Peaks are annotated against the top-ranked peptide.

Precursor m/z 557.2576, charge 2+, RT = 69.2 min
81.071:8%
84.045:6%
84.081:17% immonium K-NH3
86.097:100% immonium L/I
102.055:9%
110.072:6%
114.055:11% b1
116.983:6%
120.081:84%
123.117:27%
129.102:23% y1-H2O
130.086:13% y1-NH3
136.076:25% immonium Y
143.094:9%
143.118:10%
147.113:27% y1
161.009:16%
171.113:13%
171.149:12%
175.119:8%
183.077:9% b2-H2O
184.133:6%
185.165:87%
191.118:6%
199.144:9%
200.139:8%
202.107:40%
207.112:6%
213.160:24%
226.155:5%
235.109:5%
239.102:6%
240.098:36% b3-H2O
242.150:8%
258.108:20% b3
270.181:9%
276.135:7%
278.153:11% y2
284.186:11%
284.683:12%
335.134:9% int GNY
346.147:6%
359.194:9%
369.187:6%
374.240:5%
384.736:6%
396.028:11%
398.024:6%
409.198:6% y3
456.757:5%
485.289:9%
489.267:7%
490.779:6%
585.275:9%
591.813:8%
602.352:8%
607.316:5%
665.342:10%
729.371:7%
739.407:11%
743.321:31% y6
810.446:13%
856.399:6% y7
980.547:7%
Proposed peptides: {"[+42.0106]-ASGLGNYMMK": "high"}
Modified residues: acetylation on the N-terminus | Theoretical neutral mass: 1112.4995 Da | Backbone bonds with an ion: 6 of 9 | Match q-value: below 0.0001 | Species: Ectocarpus siliculosus | Order not shown by the fragments: S2-G3, G5-Y7

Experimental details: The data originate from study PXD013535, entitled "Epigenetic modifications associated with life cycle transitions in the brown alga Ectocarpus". The sample originates from Ectocarpus siliculosus. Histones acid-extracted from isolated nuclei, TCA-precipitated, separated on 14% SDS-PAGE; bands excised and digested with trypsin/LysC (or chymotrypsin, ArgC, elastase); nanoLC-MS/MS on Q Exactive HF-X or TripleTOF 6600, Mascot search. Sample details: strain: Ec32; material: histones from isolated nuclei; extract: acid-extracted histones, SDS-PAGE gel band, protease digest. Protease for the digest: trypsin. Instrument used: Q Exactive HF-X. Fragmentation used: HCD.